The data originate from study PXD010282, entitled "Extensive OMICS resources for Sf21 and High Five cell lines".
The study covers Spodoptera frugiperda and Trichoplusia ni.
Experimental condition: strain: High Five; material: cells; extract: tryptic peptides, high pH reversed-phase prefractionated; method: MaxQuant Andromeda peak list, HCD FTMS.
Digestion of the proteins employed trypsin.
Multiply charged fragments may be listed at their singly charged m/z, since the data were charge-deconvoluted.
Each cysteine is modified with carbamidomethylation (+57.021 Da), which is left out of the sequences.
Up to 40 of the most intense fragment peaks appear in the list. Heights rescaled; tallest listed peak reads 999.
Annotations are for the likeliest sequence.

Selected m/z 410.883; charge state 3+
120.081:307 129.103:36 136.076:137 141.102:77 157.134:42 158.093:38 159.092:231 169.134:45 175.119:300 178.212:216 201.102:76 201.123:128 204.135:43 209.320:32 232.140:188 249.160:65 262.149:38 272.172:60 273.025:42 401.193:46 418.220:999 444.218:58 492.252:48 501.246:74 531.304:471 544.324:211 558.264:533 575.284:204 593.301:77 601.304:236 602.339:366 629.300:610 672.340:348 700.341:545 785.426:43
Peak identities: 418.220 y3 | 629.300 b7 | 700.341 b8 | 558.264 b6 | 531.304 y4 | 602.339 y5 | 672.340 a8 | 175.119 y1 | 601.304 a7 | 159.092 immonium W | 232.140 y2 | 201.102 y3-NH3++ | 501.246 b5 | 444.218 b4 | 401.193 y3-NH3 | 158.093 b3++
Suggested sequence: RASEGGAALWGR (prob. 0.99)
Modifications: none | Chemical formula: C52H83N19O16 | Matched intensity: 73% | Cleavages seen: 9 of 11 | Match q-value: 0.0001 | Precursor neutral mass: 1229.627 Da | Order not fixed by the main ion series: R1-S3